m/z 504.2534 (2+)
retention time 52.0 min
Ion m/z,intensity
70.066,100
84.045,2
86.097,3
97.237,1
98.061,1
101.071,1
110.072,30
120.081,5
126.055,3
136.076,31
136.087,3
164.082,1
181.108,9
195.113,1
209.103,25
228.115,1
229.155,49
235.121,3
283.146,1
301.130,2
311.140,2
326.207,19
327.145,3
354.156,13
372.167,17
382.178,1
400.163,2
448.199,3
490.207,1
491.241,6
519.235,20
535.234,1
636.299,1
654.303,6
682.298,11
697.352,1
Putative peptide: HAYFYPPL
How sure: highly likely, 95%
PTMs: none | Elemental formula: C52H66N10O11 | Calculated mass: 1006.4913 Da | Share of listed intensity explained: 92% | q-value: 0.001 | From protein: Integrin-binding sialoprotein (Ibsp, A6K5S7) | Location: 77-84 | Precursor neutral mass: 1006.492 Da | Cleavage: one end was not made by the enzyme | Stretches of unproven order: H1-A2, P7-L8
Ions assigned: 70.066 Imm-P, 86.097 Imm-L/I, 110.072 Imm-H, 120.081 Imm-F, 136.076 Imm-Y, 181.108 a2, 195.113 int PP, 209.103 b2, 229.155 y2, 283.146 int YF-CO, 311.140 int YF, 326.207 y3, 354.156 b3-H2O, 372.167 b3, 382.178 int AYF, 491.241 a4, 519.235 b4, 654.303 a5, 682.298 b5

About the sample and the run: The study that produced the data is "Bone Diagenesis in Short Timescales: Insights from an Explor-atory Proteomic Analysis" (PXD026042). Sample species: Rattus rattus. Exploratory bottom-up proteomics of rat limb bones to see how post-mortem conditions affect bone protein decay over short forensic timescales. Whole carcasses and excised fleshed limbs were exposed on a plastic surface, and defleshed bones were buried in soil. Samples were retrieved at intervals over 28 weeks, with 0-week controls. Sample conditions: material: limb bone; extract: acid-insoluble guanidine hydrochloride extract. Protease used: trypsin. MS instrument: Q Exactive HF.